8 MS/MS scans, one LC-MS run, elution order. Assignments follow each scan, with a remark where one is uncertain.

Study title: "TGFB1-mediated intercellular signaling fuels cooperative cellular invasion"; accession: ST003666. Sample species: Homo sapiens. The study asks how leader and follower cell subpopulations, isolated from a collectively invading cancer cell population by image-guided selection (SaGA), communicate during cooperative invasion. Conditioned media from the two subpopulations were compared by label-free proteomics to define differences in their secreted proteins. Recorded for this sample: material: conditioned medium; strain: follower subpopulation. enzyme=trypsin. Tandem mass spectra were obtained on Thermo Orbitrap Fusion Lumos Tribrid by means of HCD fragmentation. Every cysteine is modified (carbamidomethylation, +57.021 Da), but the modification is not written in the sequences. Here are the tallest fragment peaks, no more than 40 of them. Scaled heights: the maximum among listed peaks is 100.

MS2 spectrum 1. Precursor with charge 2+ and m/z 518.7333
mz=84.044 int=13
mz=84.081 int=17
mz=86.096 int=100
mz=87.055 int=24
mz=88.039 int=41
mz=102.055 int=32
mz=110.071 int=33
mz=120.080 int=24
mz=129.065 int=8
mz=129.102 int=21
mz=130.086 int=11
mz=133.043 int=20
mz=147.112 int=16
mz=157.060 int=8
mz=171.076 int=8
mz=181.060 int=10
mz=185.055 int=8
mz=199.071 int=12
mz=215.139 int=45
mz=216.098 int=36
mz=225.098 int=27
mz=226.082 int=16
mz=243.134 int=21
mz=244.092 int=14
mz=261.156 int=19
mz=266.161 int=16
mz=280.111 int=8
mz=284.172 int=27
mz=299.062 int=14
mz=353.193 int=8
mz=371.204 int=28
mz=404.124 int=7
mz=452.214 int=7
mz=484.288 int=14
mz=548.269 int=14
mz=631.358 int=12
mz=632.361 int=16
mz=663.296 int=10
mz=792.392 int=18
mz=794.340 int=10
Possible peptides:
- IEMDGTENK [very high]
Modified residues: none; Monoisotopic mass: 1035.4543 Da; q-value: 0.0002; Protein match: Alpha-enolase (ENO1, P06733); Order not shown by the fragments: I1-E2, G5-E7
Fragment annotation: 147.112 is y1, 261.156 is y2, 548.269 is y5, 663.296 is y6, 794.340 is y7, 243.134 is b2, 129.102 is y1-H2O, 130.086 is y1-NH3, 215.139 is a2, 84.044 is imm. E-H2O, 84.081 is imm. K-NH3, 86.096 is imm. L/I, 87.055 is imm. N, 88.039 is imm. D, 102.055 is imm. E
Probably mixed in: NECFLSHK, charge 2, m/z 517.74; its peaks: 244.092 is b2, 284.172 is y2, 371.204 is y3, 404.124 is b3, 484.288 is y4, 631.358 is y5

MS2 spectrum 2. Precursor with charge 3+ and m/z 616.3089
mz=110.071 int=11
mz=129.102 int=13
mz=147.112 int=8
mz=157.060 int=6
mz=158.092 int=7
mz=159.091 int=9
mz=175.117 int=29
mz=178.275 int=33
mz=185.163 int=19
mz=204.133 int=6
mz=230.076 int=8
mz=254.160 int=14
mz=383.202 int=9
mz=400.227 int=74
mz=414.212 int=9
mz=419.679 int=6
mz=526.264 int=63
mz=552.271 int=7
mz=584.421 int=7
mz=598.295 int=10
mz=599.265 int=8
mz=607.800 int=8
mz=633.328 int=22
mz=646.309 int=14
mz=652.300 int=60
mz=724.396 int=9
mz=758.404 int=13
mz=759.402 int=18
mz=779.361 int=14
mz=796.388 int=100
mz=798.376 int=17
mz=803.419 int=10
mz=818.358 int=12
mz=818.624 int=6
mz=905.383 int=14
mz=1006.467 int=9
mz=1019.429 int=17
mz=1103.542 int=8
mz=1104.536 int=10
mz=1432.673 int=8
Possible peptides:
- RQEAPVDPRPEGDPQR [high]
Modified residues: none; Monoisotopic mass: 1845.9082 Da; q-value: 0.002; Protein match: Endoplasmic reticulum mannosyl-oligosaccharide 1,2-alpha-mannosidase (MAN1B1, Q9UKM7); Order not shown by the fragments: R1-E3, A4-D7, P8-R9, P10-D13, P14-Q15
Fragment annotation: 175.117 is y1, 400.227 is y3, 798.376 is y7, 526.264 is y9++, 414.212 is b3, 796.388 is b7, 158.092 is y1-NH3, 383.202 is y3-NH3, 779.361 is b7-NH3, 254.160 is int. PR, 652.300 is int. PRPEGD

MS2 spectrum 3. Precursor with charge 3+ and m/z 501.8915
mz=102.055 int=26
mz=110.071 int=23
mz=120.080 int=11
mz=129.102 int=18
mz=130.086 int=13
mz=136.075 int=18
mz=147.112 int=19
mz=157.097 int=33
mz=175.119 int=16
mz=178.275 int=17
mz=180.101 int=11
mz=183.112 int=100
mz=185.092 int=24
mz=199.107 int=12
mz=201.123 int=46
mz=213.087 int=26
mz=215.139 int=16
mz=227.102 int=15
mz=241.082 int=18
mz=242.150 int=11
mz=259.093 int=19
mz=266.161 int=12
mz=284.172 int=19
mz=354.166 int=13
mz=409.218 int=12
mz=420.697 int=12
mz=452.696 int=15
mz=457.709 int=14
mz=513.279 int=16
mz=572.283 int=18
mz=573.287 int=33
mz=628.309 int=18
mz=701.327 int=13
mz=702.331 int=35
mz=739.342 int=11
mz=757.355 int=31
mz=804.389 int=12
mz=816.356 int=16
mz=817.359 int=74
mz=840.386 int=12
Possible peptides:
- EVEELM[Oxidation]EDTQHK [very high]
Modified residues: oxidation on M6; Monoisotopic mass: 1502.6559 Da; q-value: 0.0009; Protein match: Dickkopf-related protein 3 (DKK3, Q9UBP4); Order not shown by the fragments: E1-L5, T9-Q10
Fragment annotation: 147.112 is y1, 284.172 is y2, 513.279 is y4, 628.309 is y5, 757.355 is y6, 452.696 is y7++, 129.102 is y1-H2O, 130.086 is y1-NH3, 266.161 is y2-H2O, 739.342 is y6-H2O, 840.386 is y7-CH4SO, 420.697 is y7-CH4SO++, 102.055 is a1, 201.123 is a2, 110.071 is imm. H

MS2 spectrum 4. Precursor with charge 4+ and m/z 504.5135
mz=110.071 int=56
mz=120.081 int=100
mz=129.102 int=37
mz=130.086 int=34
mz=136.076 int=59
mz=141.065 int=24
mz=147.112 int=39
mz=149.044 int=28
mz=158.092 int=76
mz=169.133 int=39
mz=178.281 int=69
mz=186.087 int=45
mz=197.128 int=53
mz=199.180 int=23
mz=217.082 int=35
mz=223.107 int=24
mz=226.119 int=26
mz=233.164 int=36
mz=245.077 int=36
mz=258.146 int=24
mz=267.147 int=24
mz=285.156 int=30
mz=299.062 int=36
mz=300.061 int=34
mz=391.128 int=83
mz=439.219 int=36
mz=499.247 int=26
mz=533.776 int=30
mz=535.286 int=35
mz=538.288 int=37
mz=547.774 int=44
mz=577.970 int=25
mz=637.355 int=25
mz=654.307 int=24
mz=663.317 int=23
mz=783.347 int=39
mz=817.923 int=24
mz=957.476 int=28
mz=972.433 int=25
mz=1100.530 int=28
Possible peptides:
- NAVPPVIHSPNDHVVYEK [high]
Modified residues: none; Monoisotopic mass: 2014.0272 Da; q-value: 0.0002; Protein match: Interleukin-1 receptor accessory protein (IL1RAP, Q9NPH3); Order not shown by the fragments: N1-A2, P4-S9, P10-H13, Y16-E17
Fragment annotation: 147.112 is y1, 439.219 is y3, 538.288 is y4, 637.355 is y5, 1100.530 is y9, 186.087 is b2, 285.156 is b3, 129.102 is y1-H2O, 130.086 is y1-NH3, 258.146 is y2-H2O, 654.307 is y11-NH3++, 267.147 is b3-H2O, 158.092 is a2, 110.071 is imm. H, 136.076 is imm. Y

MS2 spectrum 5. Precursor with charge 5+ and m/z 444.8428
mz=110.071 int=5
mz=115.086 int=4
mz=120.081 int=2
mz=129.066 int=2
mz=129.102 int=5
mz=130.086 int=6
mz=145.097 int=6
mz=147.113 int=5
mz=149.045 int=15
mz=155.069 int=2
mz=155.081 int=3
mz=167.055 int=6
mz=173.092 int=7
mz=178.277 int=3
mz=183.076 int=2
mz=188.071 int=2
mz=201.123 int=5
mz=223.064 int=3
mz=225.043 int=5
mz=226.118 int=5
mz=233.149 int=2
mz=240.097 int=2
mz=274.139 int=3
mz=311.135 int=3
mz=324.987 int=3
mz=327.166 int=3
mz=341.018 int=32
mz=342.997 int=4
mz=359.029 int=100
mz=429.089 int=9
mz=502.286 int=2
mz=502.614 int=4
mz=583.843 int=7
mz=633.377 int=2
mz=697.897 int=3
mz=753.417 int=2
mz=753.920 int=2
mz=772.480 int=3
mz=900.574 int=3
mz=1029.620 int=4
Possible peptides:
- TATPQQAQEVHEKLRGWLK [very high]
Modified residues: none; Monoisotopic mass: 2219.1811 Da; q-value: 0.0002; Protein match: Triosephosphate isomerase (TPI1, P60174); Order not shown by the fragments: T1-A2, P4-Q8, L14-L18
Fragment annotation: 147.113 is y1, 772.480 is y6, 900.574 is y7, 1029.620 is y8, 583.843 is y9++, 633.377 is y10++, 697.897 is y11++, 173.092 is b2, 274.139 is b3, 129.102 is y1-H2O, 130.086 is y1-NH3, 753.417 is y12-NH3++, 155.081 is b2-H2O, 145.097 is a2, 327.166 is int. TPQ, 110.071 is imm. H, 753.920 is y12-NH3++ M+1

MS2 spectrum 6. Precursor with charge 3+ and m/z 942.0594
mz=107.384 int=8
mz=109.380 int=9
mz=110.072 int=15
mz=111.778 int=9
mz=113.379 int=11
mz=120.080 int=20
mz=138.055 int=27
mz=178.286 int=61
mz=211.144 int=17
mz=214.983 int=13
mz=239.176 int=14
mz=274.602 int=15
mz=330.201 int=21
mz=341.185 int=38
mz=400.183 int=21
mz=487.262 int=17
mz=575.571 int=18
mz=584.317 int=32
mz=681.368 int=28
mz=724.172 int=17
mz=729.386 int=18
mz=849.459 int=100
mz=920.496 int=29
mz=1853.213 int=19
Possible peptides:
- FDM[Oxidation]PDFEDDGGPYGESEAPAPPGPGTR [low]
Fragment annotation: 487.262 is y5, 584.317 is y6, 681.368 is y7, 341.185 is y7++, 849.459 is y9, 920.496 is y10, 120.080 is imm. F

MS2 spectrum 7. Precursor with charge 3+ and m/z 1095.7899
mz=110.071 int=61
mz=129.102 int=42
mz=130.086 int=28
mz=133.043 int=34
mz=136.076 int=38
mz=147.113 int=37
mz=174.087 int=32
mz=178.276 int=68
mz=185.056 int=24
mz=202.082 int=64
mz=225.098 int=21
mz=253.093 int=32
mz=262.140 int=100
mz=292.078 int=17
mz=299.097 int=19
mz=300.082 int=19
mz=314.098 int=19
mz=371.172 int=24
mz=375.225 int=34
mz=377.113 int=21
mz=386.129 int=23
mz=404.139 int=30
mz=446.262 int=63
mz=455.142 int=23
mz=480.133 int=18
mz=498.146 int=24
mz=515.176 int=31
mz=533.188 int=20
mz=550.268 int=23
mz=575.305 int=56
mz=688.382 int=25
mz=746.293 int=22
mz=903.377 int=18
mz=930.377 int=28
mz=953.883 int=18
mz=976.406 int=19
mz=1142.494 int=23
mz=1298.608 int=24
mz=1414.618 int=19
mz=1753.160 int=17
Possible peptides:
- NSDSECPLSHDGYCLHDGVCMYIEALDK [high]
Modified residues: only the fixed ones; Monoisotopic mass: 3284.3519 Da; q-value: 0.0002; Protein match: Pro-epidermal growth factor (EGF, P01133); Order not shown by the fragments: N1-S2, D3-S4, C6-D17, G18-Y22
Fragment annotation: 147.113 is y1, 262.140 is y2, 375.225 is y3, 446.262 is y4, 575.305 is y5, 688.382 is y6, 1298.608 is y11, 202.082 is b2, 404.139 is b4, 533.188 is b5, 129.102 is y1-H2O, 130.086 is y1-NH3, 185.056 is b2-NH3, 299.097 is b3-H2O, 300.082 is b3-NH3, 386.129 is b4-H2O, 515.176 is b5-H2O, 174.087 is a2, 225.098 is int. SH, 253.093 is int. HD, 292.078 is int. CM, 371.172 is int. CPL, 377.113 is int. SEC, 455.142 is int. CMY, 110.071 is imm. H, 133.043 is imm. C(cam), 136.076 is imm. Y

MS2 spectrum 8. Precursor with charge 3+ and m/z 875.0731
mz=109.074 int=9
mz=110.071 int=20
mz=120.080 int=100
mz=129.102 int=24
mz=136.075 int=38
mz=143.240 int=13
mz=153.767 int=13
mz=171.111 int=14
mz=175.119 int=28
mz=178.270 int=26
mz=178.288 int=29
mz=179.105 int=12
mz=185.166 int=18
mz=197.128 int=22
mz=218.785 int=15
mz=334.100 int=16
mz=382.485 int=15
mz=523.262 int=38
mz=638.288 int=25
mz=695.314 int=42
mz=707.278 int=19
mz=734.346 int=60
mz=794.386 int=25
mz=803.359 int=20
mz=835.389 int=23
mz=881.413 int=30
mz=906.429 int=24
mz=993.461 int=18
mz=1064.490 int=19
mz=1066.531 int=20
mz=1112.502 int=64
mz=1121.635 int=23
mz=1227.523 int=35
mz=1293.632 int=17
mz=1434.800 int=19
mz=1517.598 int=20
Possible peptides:
- TCYNSVNIAFLIDGSSSVGDSNFR [high]
Modified residues: only the fixed ones; Monoisotopic mass: 2622.2020 Da; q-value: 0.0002; Protein match: Cochlin (COCH, O43405); Order not shown by the fragments: T1-I12, G14-S16, S21-F23
Fragment annotation: 175.119 is y1, 523.262 is y4, 638.288 is y5, 695.314 is y6, 794.386 is y7, 881.413 is y8, 1112.502 is y11, 1227.523 is y12, 707.278 is b6-H2O, 120.080 is imm. F, 136.075 is imm. Y